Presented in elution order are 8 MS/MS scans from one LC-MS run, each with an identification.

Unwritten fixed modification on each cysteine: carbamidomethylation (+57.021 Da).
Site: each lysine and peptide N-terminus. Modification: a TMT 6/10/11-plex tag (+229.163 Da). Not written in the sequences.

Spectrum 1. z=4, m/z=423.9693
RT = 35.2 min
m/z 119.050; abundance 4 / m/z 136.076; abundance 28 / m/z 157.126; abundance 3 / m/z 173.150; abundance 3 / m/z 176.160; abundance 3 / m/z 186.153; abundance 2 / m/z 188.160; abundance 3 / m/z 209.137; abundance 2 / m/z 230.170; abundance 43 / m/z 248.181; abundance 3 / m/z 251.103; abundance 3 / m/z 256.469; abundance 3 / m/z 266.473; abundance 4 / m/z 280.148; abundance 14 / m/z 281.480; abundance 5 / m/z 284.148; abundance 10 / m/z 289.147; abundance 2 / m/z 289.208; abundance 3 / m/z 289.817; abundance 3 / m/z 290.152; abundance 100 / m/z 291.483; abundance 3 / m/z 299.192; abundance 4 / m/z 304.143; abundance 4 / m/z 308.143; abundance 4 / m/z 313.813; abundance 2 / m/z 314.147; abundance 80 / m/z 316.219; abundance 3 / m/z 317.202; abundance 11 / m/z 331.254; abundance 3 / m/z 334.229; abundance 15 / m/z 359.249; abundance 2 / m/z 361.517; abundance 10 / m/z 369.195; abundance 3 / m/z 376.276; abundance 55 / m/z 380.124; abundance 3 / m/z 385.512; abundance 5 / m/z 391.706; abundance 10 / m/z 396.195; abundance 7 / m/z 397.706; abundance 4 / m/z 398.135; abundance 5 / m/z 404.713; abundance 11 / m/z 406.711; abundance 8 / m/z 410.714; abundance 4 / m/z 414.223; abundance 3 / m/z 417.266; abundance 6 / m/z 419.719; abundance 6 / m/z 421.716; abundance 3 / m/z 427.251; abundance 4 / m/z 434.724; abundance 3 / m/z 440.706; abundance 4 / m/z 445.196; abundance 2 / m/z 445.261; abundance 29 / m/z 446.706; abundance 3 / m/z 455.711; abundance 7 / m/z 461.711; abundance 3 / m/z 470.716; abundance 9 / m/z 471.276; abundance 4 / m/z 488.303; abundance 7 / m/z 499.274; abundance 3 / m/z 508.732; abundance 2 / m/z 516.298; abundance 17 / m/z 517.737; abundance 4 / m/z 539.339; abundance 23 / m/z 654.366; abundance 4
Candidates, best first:
- SQAIASDVDYK + a calcium ion in place of two protons (+37.947 Da) (site open) (90%)
Measured neutral mass: 1691.848 Da
Peak assignments:
- y1, 376.276
- y2, 539.339
- y4++, 396.195
- b1, 317.202
- b2, 445.261
- b3, 516.298
- y1-NH3, 359.249
- y5-NH3++, 445.196
- b2-H2O, 427.251
- b3-NH3, 499.274
- a1, 289.208
- a2, 417.266
- a3, 488.303
- imm(Y), 136.076
- cleaved tag, 230.170

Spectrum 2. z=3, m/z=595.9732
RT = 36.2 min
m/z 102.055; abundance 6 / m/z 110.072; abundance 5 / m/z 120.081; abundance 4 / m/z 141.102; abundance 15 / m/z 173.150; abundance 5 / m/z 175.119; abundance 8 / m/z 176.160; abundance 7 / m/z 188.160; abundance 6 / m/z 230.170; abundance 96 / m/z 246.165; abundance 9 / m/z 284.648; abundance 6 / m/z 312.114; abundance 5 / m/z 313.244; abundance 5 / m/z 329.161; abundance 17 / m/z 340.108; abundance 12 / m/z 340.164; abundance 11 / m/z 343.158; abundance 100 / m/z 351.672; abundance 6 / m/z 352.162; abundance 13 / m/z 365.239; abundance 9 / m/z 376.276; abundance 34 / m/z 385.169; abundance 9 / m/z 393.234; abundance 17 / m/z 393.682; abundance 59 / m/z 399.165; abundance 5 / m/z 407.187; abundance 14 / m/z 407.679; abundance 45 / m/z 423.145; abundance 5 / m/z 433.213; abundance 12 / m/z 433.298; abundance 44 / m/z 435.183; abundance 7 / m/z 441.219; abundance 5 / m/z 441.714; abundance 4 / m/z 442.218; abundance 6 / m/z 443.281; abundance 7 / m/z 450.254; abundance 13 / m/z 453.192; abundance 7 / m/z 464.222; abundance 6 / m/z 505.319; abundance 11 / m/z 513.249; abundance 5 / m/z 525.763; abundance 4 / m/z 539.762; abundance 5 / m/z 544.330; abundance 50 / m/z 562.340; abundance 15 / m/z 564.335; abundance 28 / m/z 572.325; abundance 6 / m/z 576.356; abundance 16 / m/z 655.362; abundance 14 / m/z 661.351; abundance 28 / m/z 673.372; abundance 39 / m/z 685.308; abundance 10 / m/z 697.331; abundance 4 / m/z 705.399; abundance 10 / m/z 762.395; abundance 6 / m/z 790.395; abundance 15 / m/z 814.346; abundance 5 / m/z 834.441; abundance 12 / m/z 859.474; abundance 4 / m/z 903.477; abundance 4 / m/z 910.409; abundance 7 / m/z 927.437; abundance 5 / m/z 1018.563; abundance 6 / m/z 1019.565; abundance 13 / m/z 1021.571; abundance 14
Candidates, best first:
- YGPNELPAEEGK plus an aluminium ion in place of three protons (+23.958 Da), site not determined (90%)
Measured neutral mass: 1784.898 Da
Peak assignments:
- y1, 376.276
- y2, 433.298
- y3, 562.340
- y6, 859.474
- b1, 393.234
- b2, 450.254
- b4, 661.351
- b5, 814.346
- b6, 927.437
- y3-H2O, 544.330
- y4-H2O, 673.372
- b6-NH3, 910.409
- a1, 365.239
- int(E[Cation:Al]LPA), 435.183
- imm(E), 102.055
- cleaved tag, 230.170

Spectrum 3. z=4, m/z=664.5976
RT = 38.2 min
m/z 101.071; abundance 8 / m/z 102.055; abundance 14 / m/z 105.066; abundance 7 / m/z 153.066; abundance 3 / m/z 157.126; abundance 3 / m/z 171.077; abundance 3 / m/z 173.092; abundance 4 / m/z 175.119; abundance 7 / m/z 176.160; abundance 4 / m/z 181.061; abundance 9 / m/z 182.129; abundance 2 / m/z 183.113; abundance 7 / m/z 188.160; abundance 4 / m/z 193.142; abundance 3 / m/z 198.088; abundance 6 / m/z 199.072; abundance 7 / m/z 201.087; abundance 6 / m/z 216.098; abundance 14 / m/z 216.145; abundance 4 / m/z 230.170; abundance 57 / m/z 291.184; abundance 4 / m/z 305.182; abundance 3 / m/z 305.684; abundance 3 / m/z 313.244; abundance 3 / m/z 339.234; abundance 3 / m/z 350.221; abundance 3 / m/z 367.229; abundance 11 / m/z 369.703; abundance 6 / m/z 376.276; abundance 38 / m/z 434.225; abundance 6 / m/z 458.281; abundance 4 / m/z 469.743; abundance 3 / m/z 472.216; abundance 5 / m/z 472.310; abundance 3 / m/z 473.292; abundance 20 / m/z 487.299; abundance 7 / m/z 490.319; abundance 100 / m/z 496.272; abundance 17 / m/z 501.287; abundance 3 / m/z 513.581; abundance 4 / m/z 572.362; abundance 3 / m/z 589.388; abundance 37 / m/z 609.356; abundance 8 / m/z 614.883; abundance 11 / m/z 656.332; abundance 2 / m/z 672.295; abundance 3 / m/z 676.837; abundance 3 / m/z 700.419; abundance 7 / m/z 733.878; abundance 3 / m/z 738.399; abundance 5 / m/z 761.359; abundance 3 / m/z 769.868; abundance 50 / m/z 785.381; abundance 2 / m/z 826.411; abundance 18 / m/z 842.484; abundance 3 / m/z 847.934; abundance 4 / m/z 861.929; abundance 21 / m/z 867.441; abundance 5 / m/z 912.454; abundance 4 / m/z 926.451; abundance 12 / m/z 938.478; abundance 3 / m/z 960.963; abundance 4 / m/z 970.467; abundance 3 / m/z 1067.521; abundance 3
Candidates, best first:
- HELEEAEERADIAESQVNK (99%)
Modified residues: only the fixed ones | Share of listed intensity explained: 80% | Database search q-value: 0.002 | Measured neutral mass: 2654.361 Da
Peak assignments:
- y1, 376.276
- y2, 490.319
- y3, 589.388
- b1, 367.229
- b2, 496.272
- b3, 609.356
- b3++, 305.182
- b4, 738.399
- b4++, 369.703
- b5, 867.441
- b5++, 434.225
- b6, 938.478
- b6++, 469.743
- b7, 1067.521
- b9++, 676.837
- b11++, 769.868
- b11+++, 513.581
- b12++, 826.411
- b13++, 861.929
- b14++, 926.451
- y2-H2O, 472.310
- y2-NH3, 473.292
- y3-NH3, 572.362
- y4-NH3, 700.419
- b11-NH3++, 761.359
- b15-H2O++, 960.963
- a1, 339.234
- int(EA-CO), 173.092
- int(SQ-H2O), 198.088
- int(EA), 201.087
- int(SQ), 216.098
- int(ERAD), 472.216
- imm(Q), 101.071
- imm(E), 102.055
- cleaved tag, 230.170

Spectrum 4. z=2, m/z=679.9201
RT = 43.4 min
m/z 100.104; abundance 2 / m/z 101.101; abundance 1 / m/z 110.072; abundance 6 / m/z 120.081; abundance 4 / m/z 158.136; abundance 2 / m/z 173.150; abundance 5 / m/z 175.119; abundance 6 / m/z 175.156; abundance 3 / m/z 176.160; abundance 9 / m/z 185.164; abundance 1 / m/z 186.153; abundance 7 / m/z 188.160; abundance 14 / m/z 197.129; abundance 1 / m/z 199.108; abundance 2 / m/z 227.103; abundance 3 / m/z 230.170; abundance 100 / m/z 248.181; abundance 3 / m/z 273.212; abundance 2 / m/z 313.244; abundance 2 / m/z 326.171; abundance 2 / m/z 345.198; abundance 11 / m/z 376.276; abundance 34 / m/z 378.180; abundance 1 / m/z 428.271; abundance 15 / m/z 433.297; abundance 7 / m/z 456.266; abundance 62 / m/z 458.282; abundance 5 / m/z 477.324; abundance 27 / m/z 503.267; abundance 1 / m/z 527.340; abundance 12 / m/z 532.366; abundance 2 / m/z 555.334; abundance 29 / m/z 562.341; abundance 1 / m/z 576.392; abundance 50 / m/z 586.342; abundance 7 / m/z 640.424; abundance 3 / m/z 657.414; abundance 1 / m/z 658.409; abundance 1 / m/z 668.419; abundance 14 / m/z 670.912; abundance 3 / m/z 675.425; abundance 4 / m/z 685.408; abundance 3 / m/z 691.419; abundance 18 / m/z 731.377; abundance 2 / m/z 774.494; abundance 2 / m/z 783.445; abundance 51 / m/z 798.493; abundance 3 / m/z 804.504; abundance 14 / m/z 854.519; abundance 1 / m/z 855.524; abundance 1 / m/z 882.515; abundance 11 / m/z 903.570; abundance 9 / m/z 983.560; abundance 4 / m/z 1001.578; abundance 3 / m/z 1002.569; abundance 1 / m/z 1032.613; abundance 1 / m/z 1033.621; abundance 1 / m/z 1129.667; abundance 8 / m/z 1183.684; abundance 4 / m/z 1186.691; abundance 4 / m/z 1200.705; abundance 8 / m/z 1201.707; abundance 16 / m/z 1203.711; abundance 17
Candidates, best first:
- PEVLDVTK (99%)
Modified residues: only the fixed ones | Share of listed intensity explained: 71% | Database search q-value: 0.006 | Measured neutral mass: 1357.826 Da
Peak assignments:
- y1, 376.276
- y2, 477.324
- y3, 576.392
- y4, 691.419
- y5, 804.504
- y6, 903.570
- y7, 1032.613
- b2, 456.266
- b3, 555.334
- b4, 668.419
- b5, 783.445
- b6, 882.515
- b7, 983.560
- a2, 428.271
- a3, 527.340
- a4, 640.424
- a6, 854.519
- precursor-H2O++, 670.912
- cleaved tag, 230.170
- a6 iso1, 855.524
- y7 iso1, 1033.621

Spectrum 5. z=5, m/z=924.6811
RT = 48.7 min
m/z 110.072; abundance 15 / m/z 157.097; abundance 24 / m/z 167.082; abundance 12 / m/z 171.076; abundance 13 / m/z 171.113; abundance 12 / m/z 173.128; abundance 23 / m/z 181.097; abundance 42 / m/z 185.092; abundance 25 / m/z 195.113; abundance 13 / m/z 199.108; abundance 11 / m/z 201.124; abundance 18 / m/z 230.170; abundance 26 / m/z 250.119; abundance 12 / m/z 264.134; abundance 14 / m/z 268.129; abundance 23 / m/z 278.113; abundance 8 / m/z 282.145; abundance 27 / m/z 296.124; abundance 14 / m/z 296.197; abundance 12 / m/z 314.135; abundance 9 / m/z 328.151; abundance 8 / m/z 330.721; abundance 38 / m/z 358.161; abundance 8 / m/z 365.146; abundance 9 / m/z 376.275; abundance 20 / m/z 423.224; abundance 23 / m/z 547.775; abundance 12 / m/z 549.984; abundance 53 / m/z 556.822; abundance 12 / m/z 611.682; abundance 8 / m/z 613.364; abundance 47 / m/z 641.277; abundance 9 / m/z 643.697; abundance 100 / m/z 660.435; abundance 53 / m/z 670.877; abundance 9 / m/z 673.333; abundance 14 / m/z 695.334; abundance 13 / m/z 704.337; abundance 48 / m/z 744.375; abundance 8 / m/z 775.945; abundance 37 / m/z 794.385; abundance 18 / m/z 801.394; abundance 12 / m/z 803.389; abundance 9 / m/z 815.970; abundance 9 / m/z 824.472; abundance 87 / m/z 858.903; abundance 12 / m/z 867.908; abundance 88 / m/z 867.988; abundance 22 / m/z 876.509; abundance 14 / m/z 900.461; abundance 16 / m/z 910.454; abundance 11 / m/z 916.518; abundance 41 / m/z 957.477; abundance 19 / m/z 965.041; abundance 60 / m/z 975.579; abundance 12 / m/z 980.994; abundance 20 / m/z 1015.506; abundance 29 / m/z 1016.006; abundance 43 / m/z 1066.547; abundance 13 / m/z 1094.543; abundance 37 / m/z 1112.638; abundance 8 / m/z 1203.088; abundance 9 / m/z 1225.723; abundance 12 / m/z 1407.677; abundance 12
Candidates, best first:
- AENEAGVGHPSEPTEILSIEDPTSPPSPPLDLHVTDAGRK as its M+1 isotope (99%)
Modified residues: only the fixed ones | Share of listed intensity explained: 93% | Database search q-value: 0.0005 | Measured neutral mass: 4618.369 Da (M+1 peak)
Peak assignments:
- y1, 376.275
- y4, 660.435
- y4++, 330.721
- y6, 876.509
- y7, 975.579
- y8, 1112.638
- y8++, 556.822
- y9, 1225.723
- y9++, 613.364
- y10++, 670.877
- y12++, 775.945
- y13++, 824.472
- y13+++, 549.984
- y14++, 867.988
- y15++, 916.518
- y16++, 965.041
- y16+++, 643.697
- b4, 673.333
- b5, 744.375
- b6, 801.394
- b7, 900.461
- b8, 957.477
- b9, 1094.543
- b9++, 547.775
- b12, 1407.677
- b12++, 704.337
- b14++, 803.389
- b15++, 867.908
- b17++, 980.994
- b21++, 1203.088
- b12-H2O++, 695.334
- b14-H2O++, 794.385
- b15-H2O++, 858.903
- b18-H2O++, 1015.506
- a9, 1066.547
- int(GV), 157.097
- int(PS-H2O), 167.082
- int(PT-CO), 171.113
- int(LS-CO), 173.128
- int(PT-H2O), 181.097
- int(PS), 185.092
- int(PP), 195.113
- int(PT), 199.108
- int(LS), 201.124
- int(SPP-H2O), 264.134
- int(SPP), 282.145
- int(PSE-H2O), 296.124
- int(PSE), 314.135
- int(EPT), 328.151
- int(IED), 358.161
- int(PPLD), 423.224
- int(PSEPTE), 641.277
- imm(H), 110.072
- cleaved tag, 230.170
- b18-H2O++ iso1, 1016.006

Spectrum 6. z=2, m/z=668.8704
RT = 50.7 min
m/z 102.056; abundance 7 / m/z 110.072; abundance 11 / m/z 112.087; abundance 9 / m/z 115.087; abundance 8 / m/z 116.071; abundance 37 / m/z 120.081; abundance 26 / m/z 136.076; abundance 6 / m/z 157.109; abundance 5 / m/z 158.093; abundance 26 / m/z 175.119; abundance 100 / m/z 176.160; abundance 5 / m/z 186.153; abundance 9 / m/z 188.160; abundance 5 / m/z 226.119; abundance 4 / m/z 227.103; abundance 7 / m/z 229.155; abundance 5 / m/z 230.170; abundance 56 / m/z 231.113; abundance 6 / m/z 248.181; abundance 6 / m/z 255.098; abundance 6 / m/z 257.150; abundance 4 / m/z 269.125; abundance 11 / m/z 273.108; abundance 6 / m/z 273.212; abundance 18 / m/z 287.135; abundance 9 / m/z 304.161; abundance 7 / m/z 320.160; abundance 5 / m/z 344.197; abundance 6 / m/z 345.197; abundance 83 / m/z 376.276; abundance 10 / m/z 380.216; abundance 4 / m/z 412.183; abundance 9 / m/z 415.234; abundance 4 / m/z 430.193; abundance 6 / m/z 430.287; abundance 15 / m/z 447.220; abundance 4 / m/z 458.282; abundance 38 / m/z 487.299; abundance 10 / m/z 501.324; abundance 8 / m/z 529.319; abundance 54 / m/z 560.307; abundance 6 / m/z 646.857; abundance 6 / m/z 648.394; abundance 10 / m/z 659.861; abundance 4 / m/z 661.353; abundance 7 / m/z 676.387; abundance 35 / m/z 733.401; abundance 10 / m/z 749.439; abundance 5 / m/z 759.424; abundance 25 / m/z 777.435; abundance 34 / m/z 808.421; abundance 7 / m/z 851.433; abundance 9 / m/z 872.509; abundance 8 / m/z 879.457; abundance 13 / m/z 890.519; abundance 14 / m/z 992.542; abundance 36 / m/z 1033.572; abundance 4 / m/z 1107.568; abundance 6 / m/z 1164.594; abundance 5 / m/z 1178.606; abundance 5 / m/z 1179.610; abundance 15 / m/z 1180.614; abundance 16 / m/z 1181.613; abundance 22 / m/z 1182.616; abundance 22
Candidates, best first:
- DLAFTLE[Methyl]ER (90%)
Modified residues: methylation on E7 | Share of listed intensity explained: 70% | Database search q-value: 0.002 | Measured neutral mass: 1335.726 Da
Peak assignments:
- y1, 175.119
- y2, 304.161
- y3, 447.220
- y4, 560.307
- y5, 661.353
- y6, 808.421
- y7, 879.457
- y8, 992.542
- b1, 345.197
- b2, 458.282
- b3, 529.319
- b4, 676.387
- b5, 777.435
- b6, 890.519
- b7, 1033.572
- y1-H2O, 157.109
- y1-NH3, 158.093
- y2-NH3, 287.135
- y3-NH3, 430.193
- b5-H2O, 759.424
- b6-H2O, 872.509
- a2, 430.287
- a3, 501.324
- a4, 648.394
- a5, 749.439
- precursor-H2O++, 659.861
- int(LE[Methyl]-CO), 229.155
- int(E[Methyl]E-H2O), 255.098
- int(LE[Methyl]), 257.150
- int(E[Methyl]E), 273.108
- int(AFT), 320.160
- imm(E), 102.056
- imm(R-NH3), 112.087
- imm(F), 120.081
- cleaved tag, 230.170

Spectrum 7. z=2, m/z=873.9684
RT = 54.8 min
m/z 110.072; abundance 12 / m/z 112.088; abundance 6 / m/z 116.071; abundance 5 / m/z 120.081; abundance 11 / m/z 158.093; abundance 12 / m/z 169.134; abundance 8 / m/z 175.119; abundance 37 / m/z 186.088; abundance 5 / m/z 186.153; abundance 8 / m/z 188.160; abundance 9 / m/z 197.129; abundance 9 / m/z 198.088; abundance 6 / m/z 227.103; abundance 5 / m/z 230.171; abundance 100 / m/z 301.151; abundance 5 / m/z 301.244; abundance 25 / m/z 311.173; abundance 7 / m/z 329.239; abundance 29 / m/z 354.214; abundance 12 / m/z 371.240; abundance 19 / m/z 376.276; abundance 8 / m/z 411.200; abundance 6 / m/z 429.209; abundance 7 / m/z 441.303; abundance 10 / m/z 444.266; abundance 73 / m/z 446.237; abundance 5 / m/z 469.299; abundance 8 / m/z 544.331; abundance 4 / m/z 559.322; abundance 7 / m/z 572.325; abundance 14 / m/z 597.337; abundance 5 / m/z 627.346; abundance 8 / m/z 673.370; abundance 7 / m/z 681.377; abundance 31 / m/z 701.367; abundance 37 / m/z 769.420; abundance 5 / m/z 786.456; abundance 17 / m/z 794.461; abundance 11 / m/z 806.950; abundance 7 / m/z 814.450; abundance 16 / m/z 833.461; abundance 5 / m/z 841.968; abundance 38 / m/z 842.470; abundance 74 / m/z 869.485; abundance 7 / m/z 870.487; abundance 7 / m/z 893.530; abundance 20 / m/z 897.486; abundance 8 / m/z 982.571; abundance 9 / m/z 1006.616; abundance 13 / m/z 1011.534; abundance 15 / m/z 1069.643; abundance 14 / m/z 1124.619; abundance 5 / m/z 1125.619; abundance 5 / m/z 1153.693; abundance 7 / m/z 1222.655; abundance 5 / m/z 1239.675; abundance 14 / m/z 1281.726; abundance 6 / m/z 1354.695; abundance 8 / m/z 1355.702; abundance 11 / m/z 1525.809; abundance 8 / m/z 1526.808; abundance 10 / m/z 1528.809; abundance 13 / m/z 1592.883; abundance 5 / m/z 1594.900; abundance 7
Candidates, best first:
- VDQEIM[Oxidation]NIIQE[Methyl]R (90%)
Modified residues: oxidation on M6 and methylation on E11 | Share of listed intensity explained: 65% | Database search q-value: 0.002 | Measured neutral mass: 1745.922 Da
Peak assignments:
- y1, 175.119
- y3, 446.237
- y4, 559.322
- y6, 786.456
- b1, 329.239
- b2, 444.266
- b3, 572.325
- b4, 701.367
- b5, 814.450
- y1-NH3, 158.093
- y2-NH3, 301.151
- y3-NH3, 429.209
- y6-NH3, 769.420
- y7-CH4SO, 869.485
- y8-CH4SO, 982.571
- y10-CH4SO, 1239.675
- y11-CH4SO, 1354.695
- b6-CH4SO, 897.486
- b7-CH4SO, 1011.534
- b8-CH4SO, 1124.619
- a1, 301.244
- a3, 544.331
- a4, 673.370
- precursor-CH4SO++, 841.968
- imm(R-NH3), 112.088
- cleaved tag, 230.171
- precursor-CH4SO++ iso1, 842.470
- y7-CH4SO iso1, 870.487
- b8-CH4SO iso1, 1125.619
- y11-CH4SO iso1, 1355.702

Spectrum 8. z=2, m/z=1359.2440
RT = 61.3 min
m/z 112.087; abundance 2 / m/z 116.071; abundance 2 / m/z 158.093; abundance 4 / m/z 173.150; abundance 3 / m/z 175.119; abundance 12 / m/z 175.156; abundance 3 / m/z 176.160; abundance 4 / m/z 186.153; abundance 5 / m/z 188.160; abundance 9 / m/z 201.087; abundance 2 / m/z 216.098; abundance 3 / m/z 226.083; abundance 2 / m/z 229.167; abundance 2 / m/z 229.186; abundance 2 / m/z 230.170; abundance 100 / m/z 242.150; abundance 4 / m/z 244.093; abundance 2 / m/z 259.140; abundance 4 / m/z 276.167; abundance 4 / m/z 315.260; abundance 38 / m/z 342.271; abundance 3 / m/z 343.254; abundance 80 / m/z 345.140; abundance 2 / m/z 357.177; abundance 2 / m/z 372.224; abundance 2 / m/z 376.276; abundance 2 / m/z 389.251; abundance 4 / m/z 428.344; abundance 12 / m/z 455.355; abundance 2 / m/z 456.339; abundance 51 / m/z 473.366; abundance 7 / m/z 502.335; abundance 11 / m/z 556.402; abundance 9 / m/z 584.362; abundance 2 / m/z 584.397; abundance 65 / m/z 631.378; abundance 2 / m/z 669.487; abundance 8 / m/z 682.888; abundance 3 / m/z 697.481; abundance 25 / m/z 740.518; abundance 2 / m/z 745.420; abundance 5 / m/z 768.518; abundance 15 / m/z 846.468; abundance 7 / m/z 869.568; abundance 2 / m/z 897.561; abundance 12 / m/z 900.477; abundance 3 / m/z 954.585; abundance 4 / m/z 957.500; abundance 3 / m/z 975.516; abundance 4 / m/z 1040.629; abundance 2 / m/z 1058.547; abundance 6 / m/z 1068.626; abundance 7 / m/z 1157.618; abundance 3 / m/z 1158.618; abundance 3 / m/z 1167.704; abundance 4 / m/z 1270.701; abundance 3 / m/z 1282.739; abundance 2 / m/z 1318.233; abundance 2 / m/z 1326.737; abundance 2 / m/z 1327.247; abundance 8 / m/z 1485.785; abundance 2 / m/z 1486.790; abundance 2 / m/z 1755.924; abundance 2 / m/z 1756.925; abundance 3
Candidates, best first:
- LIQLAEGNVNTLVM[Oxidation]ETNELLTR as its M+1 isotope (95%)
Modified residues: oxidation on M14 | Share of listed intensity explained: 90% | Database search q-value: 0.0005 | Measured neutral mass: 2716.473 Da (M+1 peak)
Peak assignments:
- y1, 175.119
- y2, 276.167
- y3, 389.251
- y4, 502.335
- y5, 631.378
- y6, 745.420
- y7, 846.468
- y8, 975.516
- b1, 343.254
- b2, 456.339
- b3, 584.397
- b4, 697.481
- b5, 768.518
- b6, 897.561
- b7, 954.585
- b8, 1068.626
- b9, 1167.704
- y1-NH3, 158.093
- y2-NH3, 259.140
- y3-NH3, 372.224
- y8-H2O, 957.500
- y9-CH4SO, 1058.547
- y10-CH4SO, 1157.618
- y11-CH4SO, 1270.701
- y13-CH4SO, 1485.785
- y16-CH4SO, 1755.924
- a1, 315.260
- a2, 428.344
- a3, 556.402
- a4, 669.487
- a6, 869.568
- a8, 1040.629
- precursor-CH4SO++, 1326.737
- int(AE), 201.087
- int(NT), 216.098
- int(NE-H2O), 226.083
- int(IQ), 242.150
- int(NE), 244.093
- int(ETN), 345.140
- int(NEL), 357.177
- imm(R-NH3), 112.087
- cleaved tag, 230.170
- y10-CH4SO iso1, 1158.618
- precursor-CH4SO++ iso1, 1327.247
- y13-CH4SO iso1, 1486.790
- y16-CH4SO iso1, 1756.925

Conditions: Sample from Mus musculus. Conditions of this sample: strain: C57BL/6 background; material: tibialis anterior muscle; health: mixed: healthy and Duchenne muscular dystrophy models; time: 80 weeks of age; multiplexed genotypes: wild type, mdx, mdx52 (3 mice each); fraction: IEF fraction 35. For digestion, trypsin was used. Fragmentation was carried out by HCD, with Q Exactive as the instrument.